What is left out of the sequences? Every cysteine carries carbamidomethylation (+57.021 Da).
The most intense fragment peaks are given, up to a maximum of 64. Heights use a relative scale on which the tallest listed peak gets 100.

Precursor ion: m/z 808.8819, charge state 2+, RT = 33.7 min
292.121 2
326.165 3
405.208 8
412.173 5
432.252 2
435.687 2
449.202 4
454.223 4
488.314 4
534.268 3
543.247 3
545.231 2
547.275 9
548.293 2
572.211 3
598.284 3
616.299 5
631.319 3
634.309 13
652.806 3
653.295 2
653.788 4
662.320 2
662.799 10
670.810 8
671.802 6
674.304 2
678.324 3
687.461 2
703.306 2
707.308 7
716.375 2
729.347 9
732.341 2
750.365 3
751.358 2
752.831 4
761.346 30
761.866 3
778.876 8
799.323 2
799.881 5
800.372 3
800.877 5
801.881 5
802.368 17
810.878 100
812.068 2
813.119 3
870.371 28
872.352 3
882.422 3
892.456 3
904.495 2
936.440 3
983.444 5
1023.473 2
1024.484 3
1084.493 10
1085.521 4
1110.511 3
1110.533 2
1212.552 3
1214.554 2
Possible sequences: {"LYQQTIYCDISGR": "99%"}
Modified residues: only the fixed ones
Mass error: -10.6 ppm
Intensity explained: 28%
Bond coverage: 8 of 12
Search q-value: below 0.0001
Precursor neutral mass: 1615.749 Da
Assignments: 405.208 b3, 432.252 y4, 435.687 y7^2, 547.275 y5, 616.299 b5-H2O, 634.309 b5, 670.810 y11^2, 707.308 y6, 799.881 p-H2O^2, 800.372 p-NH3^2, 800.877 p-NH3^2 13C, 870.371 y7, 892.456 b7-H2O, 983.444 y8, 1084.493 y9, 1212.552 y10

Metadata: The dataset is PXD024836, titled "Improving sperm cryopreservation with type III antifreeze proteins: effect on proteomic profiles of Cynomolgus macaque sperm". The sample: organism: Macaca fascicularis; material: sperm. Enzyme: trypsin. Instrument | timsTOF Pro.